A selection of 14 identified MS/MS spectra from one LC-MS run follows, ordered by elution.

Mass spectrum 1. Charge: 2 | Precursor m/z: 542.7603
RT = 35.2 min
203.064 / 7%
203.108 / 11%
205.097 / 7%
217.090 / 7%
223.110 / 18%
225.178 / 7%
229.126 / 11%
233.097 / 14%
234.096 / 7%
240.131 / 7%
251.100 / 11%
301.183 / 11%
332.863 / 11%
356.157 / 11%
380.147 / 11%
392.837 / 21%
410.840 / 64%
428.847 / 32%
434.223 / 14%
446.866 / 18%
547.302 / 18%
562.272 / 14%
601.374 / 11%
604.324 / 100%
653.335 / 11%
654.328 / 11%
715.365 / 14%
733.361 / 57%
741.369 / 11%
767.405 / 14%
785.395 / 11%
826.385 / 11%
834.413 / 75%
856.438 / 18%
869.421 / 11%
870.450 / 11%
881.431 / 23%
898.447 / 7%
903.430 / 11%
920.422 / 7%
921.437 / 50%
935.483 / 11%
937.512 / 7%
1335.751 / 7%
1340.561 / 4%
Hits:
* YSTEGIQMR (0.99)
Order not shown by the fragments: Q7-R9
Assigned peaks: [(223.11, "a2"), (251.10, "b2"), (434.22, "y3"), (547.30, "y4"), (604.32, "y5"), (715.37, "y6-H2O"), (733.36, "y6"), (834.41, "y7"), (903.43, "y8-H2O"), (921.44, "y8")]

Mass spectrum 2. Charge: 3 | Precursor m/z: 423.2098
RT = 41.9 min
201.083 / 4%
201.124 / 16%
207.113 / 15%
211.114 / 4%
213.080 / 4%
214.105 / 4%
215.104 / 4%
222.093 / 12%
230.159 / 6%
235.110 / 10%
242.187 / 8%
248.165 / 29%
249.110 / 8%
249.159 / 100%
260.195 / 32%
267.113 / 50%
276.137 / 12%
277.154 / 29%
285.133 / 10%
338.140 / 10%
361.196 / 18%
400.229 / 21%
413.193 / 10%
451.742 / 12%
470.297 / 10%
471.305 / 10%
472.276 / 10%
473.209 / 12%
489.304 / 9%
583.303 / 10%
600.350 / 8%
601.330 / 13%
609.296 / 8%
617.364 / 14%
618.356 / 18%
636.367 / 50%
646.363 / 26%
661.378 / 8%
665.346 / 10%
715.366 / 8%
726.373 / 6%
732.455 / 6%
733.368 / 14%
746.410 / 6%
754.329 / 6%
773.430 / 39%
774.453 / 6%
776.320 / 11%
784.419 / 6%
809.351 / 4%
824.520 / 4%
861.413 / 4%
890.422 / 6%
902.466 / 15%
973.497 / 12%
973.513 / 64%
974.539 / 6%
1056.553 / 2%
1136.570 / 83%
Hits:
* MYAEHFQLTK (0.99)
Order not shown by the fragments: Q7-L8, T9-K10
Assigned peaks: [(248.17, "y2"), (267.11, "a2"), (413.19, "internal HFQ"), (451.74, "y7(2+)"), (472.28, "y4-NH3"), (489.30, "y4"), (618.36, "y5-H2O"), (636.37, "y5"), (773.43, "y6"), (902.47, "y7"), (973.51, "y8"), (1136.57, "y9")]

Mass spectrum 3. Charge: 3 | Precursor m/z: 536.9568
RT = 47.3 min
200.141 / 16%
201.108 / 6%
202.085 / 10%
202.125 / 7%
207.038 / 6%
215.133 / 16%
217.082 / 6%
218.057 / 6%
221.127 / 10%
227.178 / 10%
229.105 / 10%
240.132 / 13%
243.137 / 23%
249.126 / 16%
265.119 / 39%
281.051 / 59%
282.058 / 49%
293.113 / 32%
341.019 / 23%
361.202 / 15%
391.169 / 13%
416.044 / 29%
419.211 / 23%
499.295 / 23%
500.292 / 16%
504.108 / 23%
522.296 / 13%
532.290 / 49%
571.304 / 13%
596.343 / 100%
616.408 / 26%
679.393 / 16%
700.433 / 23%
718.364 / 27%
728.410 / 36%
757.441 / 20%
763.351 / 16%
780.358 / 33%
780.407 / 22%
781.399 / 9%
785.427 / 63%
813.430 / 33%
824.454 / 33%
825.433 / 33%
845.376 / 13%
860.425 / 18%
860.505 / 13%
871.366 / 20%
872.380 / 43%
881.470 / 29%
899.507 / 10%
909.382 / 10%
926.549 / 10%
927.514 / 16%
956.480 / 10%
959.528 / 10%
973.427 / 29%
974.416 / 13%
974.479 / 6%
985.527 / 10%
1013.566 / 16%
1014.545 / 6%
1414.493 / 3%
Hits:
* FRDIPVGPMPPASPK (0.90)
Order not shown by the fragments: F1-D3, P5-V6, P8-M9, P11-K15
Assigned peaks: [(419.21, "b3"), (499.30, "y5"), (532.29, "b4"), (596.34, "y6"), (728.41, "b6"), (757.44, "a7"), (785.43, "b7"), (881.47, "y9")]

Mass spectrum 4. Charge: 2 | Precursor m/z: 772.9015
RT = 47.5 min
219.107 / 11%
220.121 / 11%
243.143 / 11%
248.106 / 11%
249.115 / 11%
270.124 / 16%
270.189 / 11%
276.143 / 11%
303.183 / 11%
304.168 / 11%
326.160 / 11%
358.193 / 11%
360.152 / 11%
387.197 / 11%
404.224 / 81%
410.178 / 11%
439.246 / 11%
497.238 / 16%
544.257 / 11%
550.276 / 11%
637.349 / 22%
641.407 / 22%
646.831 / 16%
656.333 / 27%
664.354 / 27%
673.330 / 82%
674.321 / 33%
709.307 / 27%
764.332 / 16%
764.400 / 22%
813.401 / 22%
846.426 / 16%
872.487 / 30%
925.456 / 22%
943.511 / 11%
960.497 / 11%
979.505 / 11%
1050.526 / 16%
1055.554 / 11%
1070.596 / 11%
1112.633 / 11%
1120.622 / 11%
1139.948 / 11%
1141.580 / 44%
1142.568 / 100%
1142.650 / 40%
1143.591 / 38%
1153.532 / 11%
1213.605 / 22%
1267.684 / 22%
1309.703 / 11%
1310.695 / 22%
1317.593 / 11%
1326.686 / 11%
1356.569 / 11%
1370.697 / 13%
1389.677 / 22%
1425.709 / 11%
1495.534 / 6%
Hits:
* FAPTWIRPGDTQR (0.90)
Order not shown by the fragments: F1-A2, P3-R7, P8-D10
Assigned peaks: [(303.18, "y2"), (387.20, "y3-NH3"), (404.22, "y3"), (673.33, "y6"), (764.40, "prec-NH3(2+)"), (872.49, "b7"), (1141.58, "b10"), (1326.69, "y11"), (1370.70, "b12")]

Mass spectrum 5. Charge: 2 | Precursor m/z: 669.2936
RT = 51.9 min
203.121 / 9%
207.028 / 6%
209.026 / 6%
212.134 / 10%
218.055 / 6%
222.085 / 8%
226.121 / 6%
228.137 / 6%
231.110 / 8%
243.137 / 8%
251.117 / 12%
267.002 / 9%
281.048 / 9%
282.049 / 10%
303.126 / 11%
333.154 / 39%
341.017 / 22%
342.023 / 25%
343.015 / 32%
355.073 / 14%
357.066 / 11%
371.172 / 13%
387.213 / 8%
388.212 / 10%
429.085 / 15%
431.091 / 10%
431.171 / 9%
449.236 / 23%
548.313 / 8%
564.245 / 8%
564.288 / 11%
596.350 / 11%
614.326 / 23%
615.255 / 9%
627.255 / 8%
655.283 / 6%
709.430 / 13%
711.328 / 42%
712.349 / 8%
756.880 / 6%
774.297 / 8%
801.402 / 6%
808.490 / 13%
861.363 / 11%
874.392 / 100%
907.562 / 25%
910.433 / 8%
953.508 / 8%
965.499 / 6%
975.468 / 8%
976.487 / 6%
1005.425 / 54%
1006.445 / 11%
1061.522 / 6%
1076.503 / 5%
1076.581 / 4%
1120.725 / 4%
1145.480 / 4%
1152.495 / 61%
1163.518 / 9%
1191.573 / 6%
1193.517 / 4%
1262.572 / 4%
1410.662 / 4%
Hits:
* GQFMYFDSNTK (0.99)
Order not shown by the fragments: G1-Q2, F6-D7, S8-K11
Assigned peaks: [(303.13, "internal SNT"), (333.15, "b3"), (449.24, "y4"), (627.26, "b5"), (711.33, "y6"), (874.39, "y7"), (1005.43, "y8"), (1152.50, "y9")]

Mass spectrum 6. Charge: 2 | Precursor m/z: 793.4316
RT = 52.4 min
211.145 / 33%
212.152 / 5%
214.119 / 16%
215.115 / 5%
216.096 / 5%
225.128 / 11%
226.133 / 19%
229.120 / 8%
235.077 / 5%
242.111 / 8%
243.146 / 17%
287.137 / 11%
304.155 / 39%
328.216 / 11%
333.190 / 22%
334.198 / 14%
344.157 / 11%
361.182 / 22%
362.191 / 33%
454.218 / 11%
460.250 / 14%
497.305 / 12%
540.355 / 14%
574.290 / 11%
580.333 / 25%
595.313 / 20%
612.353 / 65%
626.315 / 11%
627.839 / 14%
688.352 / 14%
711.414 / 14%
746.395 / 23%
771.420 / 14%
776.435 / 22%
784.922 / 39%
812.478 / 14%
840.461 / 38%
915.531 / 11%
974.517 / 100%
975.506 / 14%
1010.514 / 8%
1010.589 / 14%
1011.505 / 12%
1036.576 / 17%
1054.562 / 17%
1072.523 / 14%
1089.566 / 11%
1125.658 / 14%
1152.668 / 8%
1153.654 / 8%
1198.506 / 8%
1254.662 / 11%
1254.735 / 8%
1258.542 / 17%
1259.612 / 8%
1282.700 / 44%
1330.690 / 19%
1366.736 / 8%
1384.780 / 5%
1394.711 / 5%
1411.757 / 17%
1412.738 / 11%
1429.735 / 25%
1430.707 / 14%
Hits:
* RVAGLDVELTVEER (0.99)
Order not shown by the fragments: A3-D6, L9-V11
Assigned peaks: [(229.12, "internal LD"), (287.14, "y2-NH3"), (304.16, "y2"), (595.31, "b6-NH3"), (612.35, "b6"), (711.41, "b7"), (746.40, "y6"), (784.92, "prec-NH3(2+)"), (840.46, "b8"), (974.52, "y8"), (1036.58, "b10-H2O"), (1072.52, "y9-NH3"), (1125.66, "a11"), (1153.65, "b11"), (1282.70, "b12"), (1330.69, "y12"), (1394.71, "b13-NH3"), (1411.76, "b13"), (1412.74, "y13-NH3"), (1429.74, "y13")]

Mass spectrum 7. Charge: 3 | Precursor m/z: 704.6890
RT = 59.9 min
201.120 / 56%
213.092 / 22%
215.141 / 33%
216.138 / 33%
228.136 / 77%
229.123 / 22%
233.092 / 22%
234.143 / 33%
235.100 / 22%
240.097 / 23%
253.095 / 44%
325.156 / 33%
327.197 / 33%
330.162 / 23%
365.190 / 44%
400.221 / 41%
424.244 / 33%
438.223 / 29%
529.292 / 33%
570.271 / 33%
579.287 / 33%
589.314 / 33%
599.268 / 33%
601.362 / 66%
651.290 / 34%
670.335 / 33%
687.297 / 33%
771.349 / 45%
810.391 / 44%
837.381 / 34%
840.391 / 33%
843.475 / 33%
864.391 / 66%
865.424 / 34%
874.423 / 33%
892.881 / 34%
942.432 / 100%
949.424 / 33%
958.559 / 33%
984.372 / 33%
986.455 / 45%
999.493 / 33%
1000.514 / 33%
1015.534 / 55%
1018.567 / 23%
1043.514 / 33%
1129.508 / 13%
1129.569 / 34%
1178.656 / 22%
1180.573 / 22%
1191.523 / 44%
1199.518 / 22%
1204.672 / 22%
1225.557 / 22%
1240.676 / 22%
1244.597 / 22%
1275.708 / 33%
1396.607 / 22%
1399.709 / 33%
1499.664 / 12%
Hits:
* NLHDVEEATAMIRPAVMSK (0.90)
Order not shown by the fragments: D4-V5, T9-M17, S18-K19
Assigned peaks: [(216.14, "y2-H2O"), (228.14, "b2"), (234.14, "y2"), (365.19, "b3"), (579.29, "b5"), (837.38, "b7"), (865.42, "b16-H2O(2+)"), (874.42, "y16(2+)"), (999.49, "y18(2+)"), (1015.53, "y9-NH3"), (1204.67, "y11"), (1275.71, "y12")]

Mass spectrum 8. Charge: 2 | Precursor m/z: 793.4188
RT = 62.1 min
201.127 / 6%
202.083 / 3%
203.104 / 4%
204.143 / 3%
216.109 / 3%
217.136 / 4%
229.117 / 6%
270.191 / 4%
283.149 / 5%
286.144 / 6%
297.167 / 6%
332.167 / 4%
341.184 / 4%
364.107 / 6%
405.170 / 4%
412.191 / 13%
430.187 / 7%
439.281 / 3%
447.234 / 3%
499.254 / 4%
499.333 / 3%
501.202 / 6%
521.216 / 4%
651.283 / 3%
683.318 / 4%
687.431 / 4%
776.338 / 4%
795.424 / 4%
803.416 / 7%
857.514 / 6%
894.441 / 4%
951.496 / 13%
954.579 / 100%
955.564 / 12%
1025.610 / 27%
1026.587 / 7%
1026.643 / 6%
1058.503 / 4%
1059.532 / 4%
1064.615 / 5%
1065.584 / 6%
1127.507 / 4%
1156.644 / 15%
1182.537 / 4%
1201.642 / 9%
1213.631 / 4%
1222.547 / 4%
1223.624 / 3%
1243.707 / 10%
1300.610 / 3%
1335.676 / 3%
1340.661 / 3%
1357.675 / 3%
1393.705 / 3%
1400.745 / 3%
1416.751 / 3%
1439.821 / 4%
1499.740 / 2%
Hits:
* DLNSMAPGLTIQAVR (0.90)
Order not shown by the fragments: D1-L2, G8-R15
Assigned peaks: [(201.13, "a2"), (202.08, "internal NS"), (229.12, "b2"), (430.19, "b4"), (857.51, "y8"), (954.58, "y9"), (1025.61, "y10"), (1156.64, "y11"), (1223.62, "b12-H2O"), (1243.71, "y12"), (1393.71, "b14-H2O")]

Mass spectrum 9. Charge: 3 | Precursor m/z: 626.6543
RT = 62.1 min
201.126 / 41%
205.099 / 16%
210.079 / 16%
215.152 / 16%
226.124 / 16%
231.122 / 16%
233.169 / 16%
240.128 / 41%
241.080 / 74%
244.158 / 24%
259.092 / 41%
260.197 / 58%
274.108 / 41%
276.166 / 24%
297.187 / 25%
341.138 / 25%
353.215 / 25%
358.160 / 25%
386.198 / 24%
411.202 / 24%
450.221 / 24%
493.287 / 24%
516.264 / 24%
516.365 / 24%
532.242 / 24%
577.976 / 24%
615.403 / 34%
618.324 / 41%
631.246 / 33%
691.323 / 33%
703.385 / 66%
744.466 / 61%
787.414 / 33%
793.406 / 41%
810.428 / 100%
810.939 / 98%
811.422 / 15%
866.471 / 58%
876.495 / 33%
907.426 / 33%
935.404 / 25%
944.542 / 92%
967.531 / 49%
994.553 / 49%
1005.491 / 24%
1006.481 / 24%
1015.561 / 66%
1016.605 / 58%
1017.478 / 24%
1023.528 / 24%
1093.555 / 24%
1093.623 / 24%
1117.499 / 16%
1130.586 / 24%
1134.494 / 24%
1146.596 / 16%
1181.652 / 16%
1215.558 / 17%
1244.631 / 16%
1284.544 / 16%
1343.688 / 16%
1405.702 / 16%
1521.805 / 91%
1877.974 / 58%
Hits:
* (+42.01)-SEVDFDKAAEEVKQLK (0.90)
Order not shown by the fragments: S1-E2, F5-A8, A9-E10, E11-Q14, L15-K16
Assigned peaks: [(241.08, "b2-H2O"), (259.09, "b2"), (260.20, "y2"), (358.16, "b3"), (703.39, "y12(2+)"), (744.47, "y6"), (810.43, "y14(2+)"), (944.54, "y8"), (1134.49, "b10")]

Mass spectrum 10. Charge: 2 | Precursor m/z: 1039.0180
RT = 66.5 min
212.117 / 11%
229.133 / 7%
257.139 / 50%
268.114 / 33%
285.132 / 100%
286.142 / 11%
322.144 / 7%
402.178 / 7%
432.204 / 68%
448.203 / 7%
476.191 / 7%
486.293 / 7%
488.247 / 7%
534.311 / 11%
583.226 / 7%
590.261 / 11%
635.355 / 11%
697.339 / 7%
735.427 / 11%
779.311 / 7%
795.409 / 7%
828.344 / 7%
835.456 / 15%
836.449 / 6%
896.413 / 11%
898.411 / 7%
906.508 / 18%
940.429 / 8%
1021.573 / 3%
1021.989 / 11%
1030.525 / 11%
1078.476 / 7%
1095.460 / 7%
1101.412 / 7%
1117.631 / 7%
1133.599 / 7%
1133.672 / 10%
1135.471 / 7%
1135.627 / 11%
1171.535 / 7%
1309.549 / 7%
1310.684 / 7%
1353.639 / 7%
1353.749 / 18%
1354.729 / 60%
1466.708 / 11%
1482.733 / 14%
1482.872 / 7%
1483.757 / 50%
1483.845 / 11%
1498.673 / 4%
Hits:
* FHFYEGYNIATVTYPVR (0.90)
Order not shown by the fragments: F1-H2, E5-I9, T11-V12, Y14-R17
Assigned peaks: [(257.14, "a2"), (285.13, "b2"), (432.20, "b3"), (534.31, "y4"), (635.36, "y5"), (835.46, "y7"), (906.51, "y8"), (1171.54, "b9"), (1482.73, "y13")]

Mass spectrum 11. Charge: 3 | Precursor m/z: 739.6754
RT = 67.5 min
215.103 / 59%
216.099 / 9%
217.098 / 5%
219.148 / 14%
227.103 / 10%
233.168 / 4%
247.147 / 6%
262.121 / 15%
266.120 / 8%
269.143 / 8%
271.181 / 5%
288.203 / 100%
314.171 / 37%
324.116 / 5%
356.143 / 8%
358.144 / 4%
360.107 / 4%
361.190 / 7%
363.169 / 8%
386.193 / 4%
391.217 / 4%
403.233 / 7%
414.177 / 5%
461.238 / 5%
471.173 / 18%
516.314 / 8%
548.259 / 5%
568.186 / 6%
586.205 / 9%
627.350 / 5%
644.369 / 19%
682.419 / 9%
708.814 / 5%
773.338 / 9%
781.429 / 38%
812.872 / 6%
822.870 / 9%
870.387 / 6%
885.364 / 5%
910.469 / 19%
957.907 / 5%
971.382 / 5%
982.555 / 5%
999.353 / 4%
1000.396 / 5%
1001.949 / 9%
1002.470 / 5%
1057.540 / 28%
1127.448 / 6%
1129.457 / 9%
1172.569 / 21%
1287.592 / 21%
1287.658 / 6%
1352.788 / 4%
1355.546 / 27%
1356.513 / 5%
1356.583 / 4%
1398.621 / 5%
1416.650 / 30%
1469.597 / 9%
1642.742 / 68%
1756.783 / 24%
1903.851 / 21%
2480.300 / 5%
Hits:
* DVVFNPEEDDFEHQLDLR (0.99)
Order not shown by the fragments: D1-V2, L17-R18
Assigned peaks: [(215.10, "b2"), (227.10, "internal PE"), (271.18, "y2-NH3"), (288.20, "y2"), (314.17, "b3"), (356.14, "internal PEE"), (391.22, "y6(2+)"), (403.23, "y3"), (414.18, "internal FEH"), (461.24, "b4"), (471.17, "internal PEED"), (516.31, "y4"), (627.35, "y5-NH3"), (644.37, "y5"), (708.81, "y11(2+)"), (773.34, "y12(2+)"), (781.43, "y6"), (812.87, "y13-H2O(2+)"), (870.39, "y14-NH3(2+)"), (910.47, "y7"), (1001.95, "y16(2+)"), (1057.54, "y8"), (1172.57, "y9"), (1287.59, "y10"), (1398.62, "y11-H2O"), (1416.65, "y11"), (1642.74, "y13"), (1756.78, "y14"), (1903.85, "y15")]

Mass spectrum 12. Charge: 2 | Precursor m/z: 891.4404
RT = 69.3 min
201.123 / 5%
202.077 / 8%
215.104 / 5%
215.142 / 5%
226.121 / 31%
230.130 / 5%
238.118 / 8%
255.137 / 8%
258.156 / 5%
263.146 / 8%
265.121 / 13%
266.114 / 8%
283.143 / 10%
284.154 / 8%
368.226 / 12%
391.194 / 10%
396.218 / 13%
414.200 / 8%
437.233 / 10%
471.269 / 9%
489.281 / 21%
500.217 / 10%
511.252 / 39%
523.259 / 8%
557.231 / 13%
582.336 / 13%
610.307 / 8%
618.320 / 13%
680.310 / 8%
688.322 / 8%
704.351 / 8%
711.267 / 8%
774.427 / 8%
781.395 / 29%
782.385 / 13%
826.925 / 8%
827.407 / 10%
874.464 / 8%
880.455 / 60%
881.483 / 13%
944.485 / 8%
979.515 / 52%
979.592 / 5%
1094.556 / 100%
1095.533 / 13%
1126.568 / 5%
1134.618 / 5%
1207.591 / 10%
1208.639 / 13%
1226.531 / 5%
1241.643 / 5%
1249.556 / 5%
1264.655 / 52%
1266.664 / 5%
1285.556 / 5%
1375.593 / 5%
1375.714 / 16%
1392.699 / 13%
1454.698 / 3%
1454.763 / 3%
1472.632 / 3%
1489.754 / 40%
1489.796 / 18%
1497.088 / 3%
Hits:
* EYPQGLDVVYESIGGR (0.99)
Order not shown by the fragments: G5-L6, S12-R16
Assigned peaks: [(201.12, "internal SI"), (215.10, "internal DV"), (226.12, "internal PQ"), (265.12, "a2"), (414.20, "internal QGLD"), (471.27, "y5-H2O"), (489.28, "y5"), (500.22, "b4-H2O"), (511.25, "internal PQGLD"), (557.23, "b5-H2O"), (618.32, "y6"), (688.32, "b6"), (781.40, "y7"), (826.93, "y15(2+)"), (880.46, "y8"), (979.52, "y9"), (1094.56, "y10"), (1264.66, "y12"), (1392.70, "y13"), (1489.75, "y14")]

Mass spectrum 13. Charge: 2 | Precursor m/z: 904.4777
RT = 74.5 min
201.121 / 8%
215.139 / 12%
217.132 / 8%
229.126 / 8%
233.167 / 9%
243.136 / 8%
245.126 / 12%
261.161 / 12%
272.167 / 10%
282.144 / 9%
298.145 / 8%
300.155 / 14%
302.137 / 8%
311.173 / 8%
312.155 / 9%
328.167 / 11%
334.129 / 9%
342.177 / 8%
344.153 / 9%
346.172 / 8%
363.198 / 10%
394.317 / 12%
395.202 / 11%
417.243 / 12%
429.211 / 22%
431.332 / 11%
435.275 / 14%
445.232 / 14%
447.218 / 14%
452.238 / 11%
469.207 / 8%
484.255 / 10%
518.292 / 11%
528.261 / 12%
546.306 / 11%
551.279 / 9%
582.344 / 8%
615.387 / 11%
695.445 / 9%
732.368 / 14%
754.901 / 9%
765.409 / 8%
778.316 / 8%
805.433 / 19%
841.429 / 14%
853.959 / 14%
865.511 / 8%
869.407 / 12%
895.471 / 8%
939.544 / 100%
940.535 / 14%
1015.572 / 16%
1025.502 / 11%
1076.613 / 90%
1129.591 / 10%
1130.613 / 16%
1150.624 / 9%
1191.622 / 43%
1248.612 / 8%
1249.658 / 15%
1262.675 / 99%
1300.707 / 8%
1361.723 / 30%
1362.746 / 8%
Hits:
* TPTFVADHPFLFFIR (0.99)
Order not shown by the fragments: P9-L11, F13-R15
Assigned peaks: [(217.13, "internal PF-CO"), (233.17, "internal FL-CO"), (245.13, "internal PF"), (261.16, "internal FL"), (282.14, "b3-H2O"), (300.16, "b3"), (429.21, "b4-H2O"), (435.28, "y3"), (447.22, "b4"), (582.34, "y4"), (732.37, "b7"), (754.90, "y12(2+)"), (805.43, "y13(2+)"), (853.96, "y14(2+)"), (869.41, "b8"), (895.47, "prec-H2O(2+)"), (939.54, "y7"), (1076.61, "y8"), (1191.62, "y9"), (1262.68, "y10"), (1361.72, "y11")]

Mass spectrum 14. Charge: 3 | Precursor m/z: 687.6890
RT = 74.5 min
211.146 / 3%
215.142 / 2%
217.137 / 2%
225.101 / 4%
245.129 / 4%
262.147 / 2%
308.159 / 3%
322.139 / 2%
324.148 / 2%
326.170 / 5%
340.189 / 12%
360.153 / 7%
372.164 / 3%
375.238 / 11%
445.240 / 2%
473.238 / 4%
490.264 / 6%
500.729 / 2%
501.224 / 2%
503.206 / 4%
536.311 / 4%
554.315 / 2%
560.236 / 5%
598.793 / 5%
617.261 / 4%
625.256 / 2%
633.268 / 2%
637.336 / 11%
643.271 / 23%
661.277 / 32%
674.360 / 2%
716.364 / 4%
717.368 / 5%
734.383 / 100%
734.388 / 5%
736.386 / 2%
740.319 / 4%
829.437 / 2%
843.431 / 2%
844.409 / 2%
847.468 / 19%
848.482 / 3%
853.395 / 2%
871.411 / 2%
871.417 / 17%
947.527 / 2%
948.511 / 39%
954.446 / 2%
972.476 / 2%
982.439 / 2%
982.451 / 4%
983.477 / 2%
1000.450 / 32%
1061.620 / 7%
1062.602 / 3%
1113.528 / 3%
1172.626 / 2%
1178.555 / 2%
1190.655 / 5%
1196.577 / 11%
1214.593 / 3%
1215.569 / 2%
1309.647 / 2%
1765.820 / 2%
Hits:
* HSFMGTPLEITLPFDLSR (0.99)
Order not shown by the fragments: H1-S2, P7-L8, S17-R18
Assigned peaks: [(211.15, "internal PL"), (225.10, "b2"), (245.13, "y2-NH3"), (262.15, "y2"), (322.14, "b6-H2O(2+)"), (340.19, "internal PLE"), (360.15, "internal PFD"), (372.16, "b3"), (375.24, "y3"), (473.24, "y4-NH3"), (490.26, "y4"), (500.73, "b9(2+)"), (503.21, "b4"), (560.24, "b5"), (598.79, "b11-H2O(2+)"), (637.34, "y5"), (643.27, "b6-H2O"), (661.28, "b6"), (716.36, "y6-H2O"), (717.37, "y6-NH3"), (734.38, "y6"), (740.32, "b7-H2O"), (847.47, "y7"), (853.40, "b8-H2O"), (871.41, "b8"), (948.51, "y8"), (982.44, "b9-H2O"), (1000.45, "b9"), (1061.62, "y9"), (1113.53, "b10"), (1172.63, "y10-H2O"), (1190.66, "y10"), (1196.58, "b11-H2O"), (1214.59, "b11"), (1309.65, "b12-H2O")]

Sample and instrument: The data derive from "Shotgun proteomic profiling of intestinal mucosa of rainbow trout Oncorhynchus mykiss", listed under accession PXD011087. Sample source (organism): Oncorhynchus mykiss. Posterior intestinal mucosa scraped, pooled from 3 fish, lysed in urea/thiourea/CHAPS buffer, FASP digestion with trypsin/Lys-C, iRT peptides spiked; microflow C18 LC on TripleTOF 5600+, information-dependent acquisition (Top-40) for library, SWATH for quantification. Recorded for this sample: material: posterior intestinal mucosa; treatment: Yersinia ruckeri biotype 2 (A7959-11) bath exposure; time: 3 days post exposure; extract: FASP tryptic digest. Digestion was done with trypsin. MS instrument: TripleTOF 5600.